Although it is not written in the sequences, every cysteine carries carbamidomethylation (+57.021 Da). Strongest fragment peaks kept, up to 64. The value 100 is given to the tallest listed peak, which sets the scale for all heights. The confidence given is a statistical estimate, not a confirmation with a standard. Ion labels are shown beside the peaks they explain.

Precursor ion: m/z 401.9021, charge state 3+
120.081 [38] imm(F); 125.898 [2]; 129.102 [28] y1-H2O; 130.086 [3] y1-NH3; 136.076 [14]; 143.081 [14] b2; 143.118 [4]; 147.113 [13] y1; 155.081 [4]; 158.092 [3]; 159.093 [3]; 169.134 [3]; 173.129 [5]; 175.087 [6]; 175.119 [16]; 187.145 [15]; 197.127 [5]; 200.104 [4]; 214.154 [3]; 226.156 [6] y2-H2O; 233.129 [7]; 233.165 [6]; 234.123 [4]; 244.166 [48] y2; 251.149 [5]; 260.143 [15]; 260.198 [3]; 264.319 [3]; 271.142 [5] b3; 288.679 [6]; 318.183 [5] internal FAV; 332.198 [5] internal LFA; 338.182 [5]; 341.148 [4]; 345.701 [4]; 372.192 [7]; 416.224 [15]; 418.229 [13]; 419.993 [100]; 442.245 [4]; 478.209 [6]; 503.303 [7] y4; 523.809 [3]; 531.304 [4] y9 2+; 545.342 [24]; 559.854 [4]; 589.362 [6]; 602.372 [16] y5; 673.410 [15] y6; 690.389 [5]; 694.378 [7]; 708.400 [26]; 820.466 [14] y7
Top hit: AAQLFAVMKPK
Match probability: 99%
Modified residues: none
Theoretical neutral mass: 1202.6846 Da
Error: -0.1 ppm
Cleavages seen: 8 of 10
Precursor neutral mass: 1202.684 Da

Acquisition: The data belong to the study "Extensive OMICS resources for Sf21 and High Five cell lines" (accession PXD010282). Organisms in this study: Spodoptera frugiperda and Trichoplusia ni. The sample: strain: High Five; material: cells; extract: tryptic peptides, high pH reversed-phase prefractionated; method: MaxQuant Andromeda peak list, HCD FTMS. The proteins underwent trypsin digestion. Where isotope peaks gave a fragment's charge, it was converted to its singly charged m/z.